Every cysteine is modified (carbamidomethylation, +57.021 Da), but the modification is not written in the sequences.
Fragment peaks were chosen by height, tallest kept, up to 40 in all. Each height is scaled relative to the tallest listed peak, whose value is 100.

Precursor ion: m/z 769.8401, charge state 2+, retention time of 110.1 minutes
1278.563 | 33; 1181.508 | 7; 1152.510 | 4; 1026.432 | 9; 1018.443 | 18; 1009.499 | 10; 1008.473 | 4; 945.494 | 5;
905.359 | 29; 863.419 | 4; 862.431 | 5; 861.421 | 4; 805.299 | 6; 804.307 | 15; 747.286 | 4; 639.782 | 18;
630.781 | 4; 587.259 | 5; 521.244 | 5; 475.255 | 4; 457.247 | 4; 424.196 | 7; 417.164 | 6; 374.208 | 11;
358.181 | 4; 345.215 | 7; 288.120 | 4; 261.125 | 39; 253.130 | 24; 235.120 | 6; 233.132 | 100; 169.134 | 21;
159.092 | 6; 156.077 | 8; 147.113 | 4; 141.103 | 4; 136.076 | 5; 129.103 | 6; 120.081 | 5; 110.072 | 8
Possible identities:
1. M[+15.9949]LPYLTGCYGNPH (secure, 99%)
Molecular formula: C68H99N17O20S2; Calculated monoisotopic mass: 1537.6694 Da; Neutral mass: 1537.666 Da
Ions assigned:
m/z 110.07: imm. H
m/z 136.08: imm. Y
m/z 156.08: y1
m/z 233.13: a2
m/z 235.12: y2-H2O
m/z 253.13: y2
m/z 261.13: b2
m/z 358.18: b3
m/z 374.21: internal LPY
m/z 424.20: y4
m/z 457.25: b4-CH4SO
m/z 475.26: internal PYLT
m/z 521.24: b4
m/z 587.26: y5
m/z 630.78: y11-H2O++
m/z 639.78: y11++
m/z 747.29: y6
m/z 804.31: y7
m/z 905.36: y8
m/z 1018.44: y9
m/z 1181.51: y10
m/z 1278.56: y11

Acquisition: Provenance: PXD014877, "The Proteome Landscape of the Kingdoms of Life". Proteolysis: trypsin. The instrument in this experiment was Q Exactive; ions were fragmented by HCD.